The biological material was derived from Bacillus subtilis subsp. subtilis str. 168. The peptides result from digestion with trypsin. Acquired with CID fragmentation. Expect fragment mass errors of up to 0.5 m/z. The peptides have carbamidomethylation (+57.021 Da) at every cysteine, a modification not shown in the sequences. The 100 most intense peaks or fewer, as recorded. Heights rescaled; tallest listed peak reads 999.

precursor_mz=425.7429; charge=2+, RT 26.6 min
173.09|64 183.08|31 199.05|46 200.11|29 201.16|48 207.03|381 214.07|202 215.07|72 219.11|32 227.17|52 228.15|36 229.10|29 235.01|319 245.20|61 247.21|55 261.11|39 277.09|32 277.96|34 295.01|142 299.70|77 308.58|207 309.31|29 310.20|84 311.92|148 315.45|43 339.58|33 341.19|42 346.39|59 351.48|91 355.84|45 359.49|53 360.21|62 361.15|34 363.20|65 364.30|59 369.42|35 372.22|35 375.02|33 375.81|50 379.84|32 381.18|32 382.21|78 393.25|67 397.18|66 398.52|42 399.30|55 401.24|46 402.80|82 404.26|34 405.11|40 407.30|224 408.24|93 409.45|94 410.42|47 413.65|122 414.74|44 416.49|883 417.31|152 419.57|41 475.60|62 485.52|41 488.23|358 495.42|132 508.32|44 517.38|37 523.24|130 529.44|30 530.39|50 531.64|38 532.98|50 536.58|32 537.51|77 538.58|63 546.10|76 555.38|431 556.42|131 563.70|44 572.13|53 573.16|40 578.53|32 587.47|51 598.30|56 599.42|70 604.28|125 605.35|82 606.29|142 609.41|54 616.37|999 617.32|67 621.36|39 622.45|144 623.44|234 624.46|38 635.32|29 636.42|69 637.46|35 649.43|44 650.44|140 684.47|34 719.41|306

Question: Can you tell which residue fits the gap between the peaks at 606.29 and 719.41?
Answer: Gap of 113.12 observed, consistent with residue mass 113.08 for leucine or isoleucine (L/I).

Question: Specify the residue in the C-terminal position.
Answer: L/I, that is, leucine or isoleucine.

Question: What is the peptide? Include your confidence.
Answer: SFQSRLL
Chance of being right: 99%

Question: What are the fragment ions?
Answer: 245.20 y2, 401.24 y3, 488.23 y4, 616.37 y5, 235.01 b2, 363.20 b3, 606.29 b5, 719.41 b6, 227.17 y2-H2O, 207.03 a2, 416.49 prec-H2O++, 617.32 y5 iso1